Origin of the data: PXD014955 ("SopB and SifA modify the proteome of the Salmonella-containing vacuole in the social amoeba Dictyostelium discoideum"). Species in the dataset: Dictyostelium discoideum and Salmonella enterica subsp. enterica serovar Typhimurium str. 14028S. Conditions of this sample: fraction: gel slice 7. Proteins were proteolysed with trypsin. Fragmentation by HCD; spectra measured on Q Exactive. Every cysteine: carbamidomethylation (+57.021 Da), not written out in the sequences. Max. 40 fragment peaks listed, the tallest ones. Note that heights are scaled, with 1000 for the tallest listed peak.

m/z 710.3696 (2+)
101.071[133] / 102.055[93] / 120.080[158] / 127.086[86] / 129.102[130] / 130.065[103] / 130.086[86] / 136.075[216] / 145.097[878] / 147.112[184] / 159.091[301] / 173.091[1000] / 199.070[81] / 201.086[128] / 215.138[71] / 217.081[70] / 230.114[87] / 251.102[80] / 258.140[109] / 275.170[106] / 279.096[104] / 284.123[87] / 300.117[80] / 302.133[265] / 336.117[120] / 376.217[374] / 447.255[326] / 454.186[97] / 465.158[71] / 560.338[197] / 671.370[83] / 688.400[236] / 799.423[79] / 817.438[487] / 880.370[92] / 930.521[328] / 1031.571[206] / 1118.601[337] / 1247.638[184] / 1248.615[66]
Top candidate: TAESTLEQLATQK [very high, 99%]
Molecular formula: C59H102N16O24
Mass error: -0.5 ppm
Explained intensity: 79%
Cleavages seen: 11 of 12
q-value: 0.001
What each peak is:
ion	m/z
b2	173.091
a2	145.097
y7	817.438
y3	376.217
y10	1118.601
y8	930.521
y4	447.255
b3	302.133
y6	688.400
y9	1031.571
y5	560.338
y1	147.112
y11	1247.638
immonium Q	101.071
y1-H2O	129.102
int AE	201.086
y2	275.170
immonium E	102.055
int TQ	230.114
b3-H2O	284.123
y1-NH3	130.086
y6-NH3	671.370
int ES-H2O	199.070
y7-H2O	799.423
int TL	215.138
int ES	217.081